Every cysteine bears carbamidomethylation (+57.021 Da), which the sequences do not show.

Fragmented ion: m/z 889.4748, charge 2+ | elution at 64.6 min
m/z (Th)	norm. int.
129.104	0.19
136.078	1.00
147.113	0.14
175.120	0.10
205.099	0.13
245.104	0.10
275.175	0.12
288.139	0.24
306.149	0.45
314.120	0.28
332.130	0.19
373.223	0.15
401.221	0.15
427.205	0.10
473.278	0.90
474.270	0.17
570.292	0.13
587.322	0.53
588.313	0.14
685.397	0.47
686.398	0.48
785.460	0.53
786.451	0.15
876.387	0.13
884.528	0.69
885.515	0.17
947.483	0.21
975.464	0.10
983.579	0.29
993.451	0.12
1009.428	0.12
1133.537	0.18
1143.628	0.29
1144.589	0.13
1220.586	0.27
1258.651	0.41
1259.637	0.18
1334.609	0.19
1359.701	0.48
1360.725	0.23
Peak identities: 147.113 -> y1+ +K, 473.278 -> y4+ +PQT, 587.322 -> y5+ +N, 686.398 -> y6+ +V, 785.460 -> y7+ +V, 884.528 -> y8+ +V, 983.579 -> y9+ +V, 1143.628 -> y10+ +C, 1258.651 -> y11+ +D, 1359.701 -> y12+ +T, 205.099 -> b2+ +FG, 306.149 -> b3+ +T, 129.104 -> y1-H2O+, 570.292 -> y5-NH3+, 288.139 -> b3-H2O+, 401.221 -> b4-H2O+, 876.387 -> b8-H2O+, 975.464 -> b9-H2O+
Shortlist:
1. FGTLTDCVVVVNPQTK (confidence 0.99)
Mods: only the fixed ones
Formula: C78H128N20O25S
Error: +15.2 ppm
Intensity explained: 57%
Backbone bonds with an ion: 12 of 15
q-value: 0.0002
Protein match: Heterogeneous nuclear ribonucleoprotein A0 (HNRNPA0, Q13151)
Residues: 30-45
Precursor neutral mass: 1776.935 Da
Cleavage: one end was not made by the enzyme
Order taken from the database: F1-G2, P13-T15

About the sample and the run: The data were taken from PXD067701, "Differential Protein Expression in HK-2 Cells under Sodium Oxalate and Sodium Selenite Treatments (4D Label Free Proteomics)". Material from Homo sapiens was analysed. The digest was prepared with trypsin. MS instrument: Q Exactive | fragmentation: HCD.